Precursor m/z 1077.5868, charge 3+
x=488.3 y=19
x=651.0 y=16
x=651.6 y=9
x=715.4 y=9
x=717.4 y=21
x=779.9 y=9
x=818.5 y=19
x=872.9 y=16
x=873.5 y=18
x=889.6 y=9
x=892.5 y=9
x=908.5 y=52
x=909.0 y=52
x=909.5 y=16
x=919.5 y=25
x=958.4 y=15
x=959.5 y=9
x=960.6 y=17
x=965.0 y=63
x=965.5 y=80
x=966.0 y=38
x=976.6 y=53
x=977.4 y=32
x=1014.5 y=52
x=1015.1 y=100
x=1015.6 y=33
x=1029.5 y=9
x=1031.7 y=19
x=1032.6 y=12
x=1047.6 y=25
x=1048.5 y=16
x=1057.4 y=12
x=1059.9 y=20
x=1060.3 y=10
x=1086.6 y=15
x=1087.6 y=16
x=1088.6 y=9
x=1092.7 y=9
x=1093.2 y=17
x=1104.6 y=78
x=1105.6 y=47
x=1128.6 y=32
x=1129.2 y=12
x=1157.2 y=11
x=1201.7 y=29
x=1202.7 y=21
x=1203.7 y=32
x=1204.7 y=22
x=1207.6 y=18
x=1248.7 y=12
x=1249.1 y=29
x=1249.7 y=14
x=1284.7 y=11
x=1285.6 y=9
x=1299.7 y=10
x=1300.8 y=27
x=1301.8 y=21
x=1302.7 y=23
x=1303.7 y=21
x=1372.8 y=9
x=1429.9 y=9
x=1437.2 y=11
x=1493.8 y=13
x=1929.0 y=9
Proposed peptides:
1. (+304.21)-TAIADLAAGLVEEGEAIVVGAGTTTQELAR (prob. 99%)
PTMs: a TMTpro tag on the N-terminus; Formula: C133[13C]7H237N35[15N]2O49; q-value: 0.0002; Species: Streptomyces formicae; Precursor neutral mass: 3229.739 Da; Residues whose order the peaks leave open: T1-L6, G9-L10, E13-E15, T25-Q26, L28-R30
What each peak is:
x=488.3 y=19 <y4>
x=651.0 y=16 <b11++>
x=651.6 y=9 <?>
x=715.4 y=9 <?>
x=717.4 y=21 <y6>
x=779.9 y=9 <?>
x=818.5 y=19 <y7>
x=872.9 y=16 <b15++>
x=873.5 y=18 <?>
x=889.6 y=9 <b6>
x=892.5 y=9 <y18-H2O++>
x=908.5 y=52 <?>
x=909.0 y=52 <b16++>
x=909.5 y=16 <?>
x=919.5 y=25 <y8>
x=958.4 y=15 <?>
x=959.5 y=9 <?>
x=960.6 y=17 <b7>
x=965.0 y=63 <?>
x=965.5 y=80 <b17++>
x=966.0 y=38 <?>
x=976.6 y=53 <y9>
x=977.4 y=32 <y9 iso1>
x=1014.5 y=52 <?>
x=1015.1 y=100 <b18++>
x=1015.6 y=33 <?>
x=1029.5 y=9 <y10-H2O>
x=1031.7 y=19 <b8>
x=1032.6 y=12 <b8 iso1>
x=1047.6 y=25 <y10>
x=1048.5 y=16 <y10 iso1>
x=1057.4 y=12 <?>
x=1059.9 y=20 <?>
x=1060.3 y=10 <?>
x=1086.6 y=15 <y11-H2O>
x=1087.6 y=16 <y11-NH3>
x=1088.6 y=9 <?>
x=1092.7 y=9 <b20++>
x=1093.2 y=17 <?>
x=1104.6 y=78 <y11>
x=1105.6 y=47 <y11 iso1>
x=1128.6 y=32 <?>
x=1129.2 y=12 <?>
x=1157.2 y=11 <?>
x=1201.7 y=29 <b10>
x=1202.7 y=21 <b10 iso1>
x=1203.7 y=32 <y12>
x=1204.7 y=22 <y12 iso1>
x=1207.6 y=18 <b23++>
x=1248.7 y=12 <b24-H2O++>
x=1249.1 y=29 <?>
x=1249.7 y=14 <?>
x=1284.7 y=11 <y13-H2O>
x=1285.6 y=9 <y13-H2O iso1>
x=1299.7 y=10 <?>
x=1300.8 y=27 <b11>
x=1301.8 y=21 <b11 iso1>
x=1302.7 y=23 <y13>
x=1303.7 y=21 <y13 iso1>
x=1372.8 y=9 <?>
x=1429.9 y=9 <b12>
x=1437.2 y=11 <b27++>
x=1493.8 y=13 <?>
x=1929.0 y=9 <b17>

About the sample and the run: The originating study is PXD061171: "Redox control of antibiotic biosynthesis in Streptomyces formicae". Material from Streptomyces formicae was analysed. Sample conditions: material: whole-cell biomass; medium: SFM agar; time: 5 days growth. Proteins were proteolysed with trypsin. Peptides were fragmented with CID and the spectra were recorded on Orbitrap Eclipse. Fragment masses are of low resolution, good to about 0.5 m/z.